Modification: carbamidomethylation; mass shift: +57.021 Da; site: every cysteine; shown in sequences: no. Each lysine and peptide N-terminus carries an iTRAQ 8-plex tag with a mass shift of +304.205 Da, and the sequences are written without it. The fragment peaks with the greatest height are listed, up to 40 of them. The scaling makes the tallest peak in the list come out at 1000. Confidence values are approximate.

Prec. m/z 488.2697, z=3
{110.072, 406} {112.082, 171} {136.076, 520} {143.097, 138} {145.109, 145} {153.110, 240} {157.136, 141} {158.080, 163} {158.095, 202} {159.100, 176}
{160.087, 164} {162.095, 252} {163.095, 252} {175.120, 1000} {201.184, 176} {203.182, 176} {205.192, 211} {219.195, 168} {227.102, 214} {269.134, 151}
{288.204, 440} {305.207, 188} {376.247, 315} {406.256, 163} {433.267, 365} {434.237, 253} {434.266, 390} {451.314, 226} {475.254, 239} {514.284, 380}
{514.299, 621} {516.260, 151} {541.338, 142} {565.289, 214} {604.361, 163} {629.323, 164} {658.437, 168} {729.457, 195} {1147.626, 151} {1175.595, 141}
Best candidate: EMLRDPELR
Estimated confidence: 0.98
Chemical formula: C55[13C]7H107N18[15N]O19S
Calculated monoisotopic mass: 1461.7917 Da
Error: -3.0 ppm
Matched intensity: 33%
Cleavages seen: 5 of 8
Organism: Felis catus
Neutral mass: 1461.787 Da
What each peak is:
- 175.120: y1
- 514.299: y4
- 288.204: y2
- 475.254: b5++
- 565.289: b2
- 158.095: y1-NH3
- 629.323: y5
- 406.256: a1
- 516.260: MLRD internal
- 1175.595: b7

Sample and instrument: Organism(s): Felis catus. Sample conditions: time: 7 days post-infection. Digestion was done with trypsin. MS used: TripleTOF 5600.